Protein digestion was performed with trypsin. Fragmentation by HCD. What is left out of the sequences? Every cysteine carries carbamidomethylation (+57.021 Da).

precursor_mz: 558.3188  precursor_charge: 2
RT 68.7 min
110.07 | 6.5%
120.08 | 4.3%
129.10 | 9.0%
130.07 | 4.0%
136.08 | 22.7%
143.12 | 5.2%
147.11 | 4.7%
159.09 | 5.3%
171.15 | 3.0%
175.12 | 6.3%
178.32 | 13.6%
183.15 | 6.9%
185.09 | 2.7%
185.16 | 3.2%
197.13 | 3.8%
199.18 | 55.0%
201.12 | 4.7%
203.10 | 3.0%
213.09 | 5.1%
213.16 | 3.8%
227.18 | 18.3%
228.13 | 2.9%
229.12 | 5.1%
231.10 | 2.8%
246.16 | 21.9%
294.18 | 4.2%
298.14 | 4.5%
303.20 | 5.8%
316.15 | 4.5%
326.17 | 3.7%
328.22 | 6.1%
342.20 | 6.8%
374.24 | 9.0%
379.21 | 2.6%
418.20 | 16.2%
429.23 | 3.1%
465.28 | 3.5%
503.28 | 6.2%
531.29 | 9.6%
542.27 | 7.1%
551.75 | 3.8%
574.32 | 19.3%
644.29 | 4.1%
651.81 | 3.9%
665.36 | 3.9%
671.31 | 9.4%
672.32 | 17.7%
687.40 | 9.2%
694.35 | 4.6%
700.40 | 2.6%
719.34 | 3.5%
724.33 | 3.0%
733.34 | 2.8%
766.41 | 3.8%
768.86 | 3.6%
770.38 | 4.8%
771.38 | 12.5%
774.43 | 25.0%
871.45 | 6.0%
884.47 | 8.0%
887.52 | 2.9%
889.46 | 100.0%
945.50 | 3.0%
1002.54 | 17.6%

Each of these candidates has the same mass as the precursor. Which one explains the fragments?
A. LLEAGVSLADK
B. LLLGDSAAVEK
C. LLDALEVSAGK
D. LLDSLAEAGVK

Final answer: D, LLDSLAEAGVK. Matched b and y ion counts: 4 for A, 5 for B, 6 for C and 12 for D.

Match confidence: very strong
Labelled peaks:
129.10 → y1-H2O
147.11 → y1
199.18 → a2
201.12 → int(SL)
227.18 → b2
228.13 → int(AGV)
229.12 → int(LD)
298.14 → int(LDS-H2O)
303.20 → y3
316.15 → int(LDS)
342.20 → b3
374.24 → y4
379.21 → y8-NH3^2
429.23 → b4
503.28 → y5
574.32 → y6
687.40 → y7
774.43 → y8
871.45 → y9-H2O
889.46 → y9
1002.54 → y10